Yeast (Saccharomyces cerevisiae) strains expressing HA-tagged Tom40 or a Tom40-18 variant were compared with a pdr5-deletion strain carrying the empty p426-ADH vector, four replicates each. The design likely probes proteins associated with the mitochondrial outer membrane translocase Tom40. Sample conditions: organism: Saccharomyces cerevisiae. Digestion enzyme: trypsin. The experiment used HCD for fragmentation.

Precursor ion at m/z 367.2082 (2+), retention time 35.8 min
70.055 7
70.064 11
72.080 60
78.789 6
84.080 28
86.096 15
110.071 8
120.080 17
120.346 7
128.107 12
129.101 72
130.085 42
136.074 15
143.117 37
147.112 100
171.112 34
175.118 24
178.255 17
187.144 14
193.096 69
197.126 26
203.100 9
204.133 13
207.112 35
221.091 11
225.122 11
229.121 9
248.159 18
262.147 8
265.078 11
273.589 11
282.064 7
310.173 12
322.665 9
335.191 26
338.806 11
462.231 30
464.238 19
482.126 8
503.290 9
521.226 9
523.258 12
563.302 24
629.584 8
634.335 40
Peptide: VAVESTK [high, 99%]
Molecular formula: C31H56N8O12
Mass error: +0.1 ppm
Share of listed intensity explained: 49%
Bonds covered: 5 of 6
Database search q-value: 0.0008
Observed mass: 732.402 Da
Order not shown by the fragments: V3-E4
Assigned peaks: imm(V) (72.080), imm(K-NH3) (84.080), y1-H2O (129.101), y1-NH3 (130.085), a2 (143.117), y1 (147.112), b2 (171.112), y2 (248.159), y3 (335.191), y5 (563.302), y6 (634.335)